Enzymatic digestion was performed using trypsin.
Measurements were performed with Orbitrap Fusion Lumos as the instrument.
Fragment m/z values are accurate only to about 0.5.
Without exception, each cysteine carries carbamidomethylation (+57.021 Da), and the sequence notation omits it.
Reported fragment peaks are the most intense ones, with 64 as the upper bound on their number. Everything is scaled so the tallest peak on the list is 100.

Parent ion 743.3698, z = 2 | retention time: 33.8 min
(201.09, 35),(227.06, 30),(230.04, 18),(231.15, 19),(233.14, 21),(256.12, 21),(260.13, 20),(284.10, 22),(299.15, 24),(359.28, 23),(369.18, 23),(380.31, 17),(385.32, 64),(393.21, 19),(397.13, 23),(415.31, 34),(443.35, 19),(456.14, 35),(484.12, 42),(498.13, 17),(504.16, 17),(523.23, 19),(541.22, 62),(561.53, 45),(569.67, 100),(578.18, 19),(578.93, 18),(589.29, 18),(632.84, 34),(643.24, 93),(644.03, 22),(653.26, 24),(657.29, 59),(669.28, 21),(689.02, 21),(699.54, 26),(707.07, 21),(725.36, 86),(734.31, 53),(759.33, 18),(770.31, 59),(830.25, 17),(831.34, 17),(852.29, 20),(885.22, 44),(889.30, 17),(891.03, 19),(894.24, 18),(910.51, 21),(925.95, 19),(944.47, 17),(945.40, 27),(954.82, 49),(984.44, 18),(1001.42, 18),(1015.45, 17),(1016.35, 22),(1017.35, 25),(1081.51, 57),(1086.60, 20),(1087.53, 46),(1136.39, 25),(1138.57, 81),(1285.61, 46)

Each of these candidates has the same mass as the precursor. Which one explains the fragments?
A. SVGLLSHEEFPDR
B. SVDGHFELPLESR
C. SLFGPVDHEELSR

Selected: C, SLFGPVDHEELSR. b and y ions with a match: 3 for A, 6 for B and 15 for C.

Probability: 0.99
Peak assignments:
504.16 → y4
770.31 → y6
885.22 → y7
443.35 → y7(2+)
984.44 → y8
1081.51 → y9
541.22 → y9(2+)
1138.57 → y10
569.67 → y10(2+)
1285.61 → y11
643.24 → y11(2+)
201.09 → b2
734.31 → p-H2O(2+)